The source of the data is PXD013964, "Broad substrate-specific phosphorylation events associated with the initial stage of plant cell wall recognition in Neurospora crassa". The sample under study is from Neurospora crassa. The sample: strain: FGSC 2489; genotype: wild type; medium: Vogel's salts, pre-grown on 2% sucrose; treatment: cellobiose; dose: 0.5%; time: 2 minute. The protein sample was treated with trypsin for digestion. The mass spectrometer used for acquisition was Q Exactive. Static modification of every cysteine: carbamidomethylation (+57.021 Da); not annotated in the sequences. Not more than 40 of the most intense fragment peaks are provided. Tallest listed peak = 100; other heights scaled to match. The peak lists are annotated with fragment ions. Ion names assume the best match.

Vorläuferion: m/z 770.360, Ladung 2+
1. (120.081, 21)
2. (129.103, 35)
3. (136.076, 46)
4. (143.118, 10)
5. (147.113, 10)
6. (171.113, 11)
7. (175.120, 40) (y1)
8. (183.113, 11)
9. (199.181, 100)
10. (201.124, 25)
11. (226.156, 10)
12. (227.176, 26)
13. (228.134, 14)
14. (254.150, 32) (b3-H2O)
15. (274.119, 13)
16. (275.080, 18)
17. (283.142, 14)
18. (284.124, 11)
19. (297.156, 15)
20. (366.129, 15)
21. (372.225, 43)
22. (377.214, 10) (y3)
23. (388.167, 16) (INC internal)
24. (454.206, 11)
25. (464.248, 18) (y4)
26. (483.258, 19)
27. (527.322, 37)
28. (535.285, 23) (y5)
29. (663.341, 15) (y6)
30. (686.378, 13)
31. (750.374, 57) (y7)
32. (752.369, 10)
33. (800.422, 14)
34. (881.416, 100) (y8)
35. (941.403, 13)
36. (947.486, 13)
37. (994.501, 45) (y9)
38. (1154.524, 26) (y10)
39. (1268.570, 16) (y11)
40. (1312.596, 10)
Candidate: GTINCIMSQASTTR
Confidence: 90%
Modifications: only the fixed ones
Formula: C60H106N20O23S2
Monoisotopic mass: 1538.7181 Da
Cleavages seen: 10 of 13
From protein: Uncharacterized protein (NCU00372, Q7RYT7)